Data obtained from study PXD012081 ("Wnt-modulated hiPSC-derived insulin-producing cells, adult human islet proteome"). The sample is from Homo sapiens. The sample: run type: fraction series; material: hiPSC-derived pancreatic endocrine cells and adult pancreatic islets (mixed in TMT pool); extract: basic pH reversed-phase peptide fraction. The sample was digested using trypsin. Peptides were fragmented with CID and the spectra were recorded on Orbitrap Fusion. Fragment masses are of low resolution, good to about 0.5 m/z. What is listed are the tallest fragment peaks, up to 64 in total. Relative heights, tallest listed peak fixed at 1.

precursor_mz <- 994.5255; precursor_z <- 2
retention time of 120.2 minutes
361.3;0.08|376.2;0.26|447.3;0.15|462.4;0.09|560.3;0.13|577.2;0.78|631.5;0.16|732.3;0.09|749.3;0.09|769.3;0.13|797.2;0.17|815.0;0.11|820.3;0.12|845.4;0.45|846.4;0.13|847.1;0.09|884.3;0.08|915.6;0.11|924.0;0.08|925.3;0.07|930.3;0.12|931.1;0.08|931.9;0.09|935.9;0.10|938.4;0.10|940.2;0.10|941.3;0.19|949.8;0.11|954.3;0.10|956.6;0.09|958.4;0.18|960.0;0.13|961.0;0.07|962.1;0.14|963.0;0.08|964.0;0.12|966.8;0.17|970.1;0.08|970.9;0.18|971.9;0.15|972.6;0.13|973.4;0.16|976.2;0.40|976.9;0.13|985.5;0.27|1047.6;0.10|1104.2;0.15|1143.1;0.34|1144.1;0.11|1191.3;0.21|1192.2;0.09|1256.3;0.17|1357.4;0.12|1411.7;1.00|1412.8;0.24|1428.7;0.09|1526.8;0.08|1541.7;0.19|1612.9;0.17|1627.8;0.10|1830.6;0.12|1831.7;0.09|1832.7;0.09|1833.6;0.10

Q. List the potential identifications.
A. [TMT6plex]-MTDGYSGSDLTALAK[TMT6plex]
Reliability: 0.99

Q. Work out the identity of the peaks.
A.
361.3: b1
376.2: y1
447.3: y2
462.4: b2
560.3: y3
577.2: b3
631.5: y4
732.3: y5
769.3: a5
797.2: b5
845.4: y6
846.4: y6 iso1
884.3: b6
941.3: b7
985.5: parent-H2O^2
1047.6: y8
1143.1: b9
1144.1: b9 iso1
1256.3: b10
1357.4: b11
1411.7: y12
1412.8: y12 iso1
1428.7: b12
1526.8: y13
1541.7: b13
1612.9: b14
1627.8: y14

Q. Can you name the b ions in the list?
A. b1, b2, b3, b5, b6, b7, b9, b10, b11, b12, b13 and b14.

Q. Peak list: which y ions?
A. y1, y2, y3, y4, y5, y6, y8, y12, y13 and y14.

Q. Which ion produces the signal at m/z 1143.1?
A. Assignment for m/z 1143.1: b9, i.e. the first 9 residues (MTDGYSGSD), charge 1+.